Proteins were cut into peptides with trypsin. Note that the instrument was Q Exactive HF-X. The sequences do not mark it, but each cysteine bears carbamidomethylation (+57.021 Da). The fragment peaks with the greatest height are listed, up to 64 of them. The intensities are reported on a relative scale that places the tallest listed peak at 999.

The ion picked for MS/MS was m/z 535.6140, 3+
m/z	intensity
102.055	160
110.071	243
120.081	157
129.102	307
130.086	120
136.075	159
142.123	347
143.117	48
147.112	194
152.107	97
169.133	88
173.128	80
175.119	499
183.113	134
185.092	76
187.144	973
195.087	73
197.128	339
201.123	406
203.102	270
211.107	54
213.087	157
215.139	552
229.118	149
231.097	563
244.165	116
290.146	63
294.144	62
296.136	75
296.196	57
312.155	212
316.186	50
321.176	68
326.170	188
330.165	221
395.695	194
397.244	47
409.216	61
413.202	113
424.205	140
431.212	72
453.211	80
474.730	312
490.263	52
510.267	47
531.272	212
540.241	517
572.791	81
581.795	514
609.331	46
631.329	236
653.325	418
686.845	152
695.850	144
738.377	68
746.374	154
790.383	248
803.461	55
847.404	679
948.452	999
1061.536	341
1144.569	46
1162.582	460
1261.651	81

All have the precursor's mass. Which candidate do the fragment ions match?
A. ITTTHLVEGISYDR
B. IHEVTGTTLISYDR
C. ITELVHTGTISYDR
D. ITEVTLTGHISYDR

Candidate D. b and y ions matched in the spectrum: 9 for A, 7 for B, 10 for C and 20 for D.

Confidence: secure, 99%
Fragment matches:
102.06	imm E
110.07	imm H
136.08	imm Y
173.13	internal VT-CO
175.12	y1
183.11	internal VT-H2O
187.14	a2
195.09	internal GH
197.13	b2-H2O
201.12	internal VT
203.10	internal TE-CO
211.11	internal EV-H2O
213.09	internal TE-H2O
215.14	b2
229.12	internal EV
231.10	internal TE
290.15	y2
296.14	internal TGH
312.16	internal TEV-H2O
316.19	a3
326.17	b3-H2O
330.17	internal TEV
395.70	y6^2
409.22	internal LTGH
424.21	y7^2
431.21	internal TEVT
453.21	y3
474.73	y8^2
531.27	y9^2
540.24	y4
572.79	y10-H2O^2
581.80	y10^2
631.33	y11^2
653.33	y5
686.85	y12-H2O^2
695.85	y12^2
746.37	y13^2
790.38	y6
847.40	y7
948.45	y8
1061.54	y9
1144.57	y10-H2O
1162.58	y10
1261.65	y11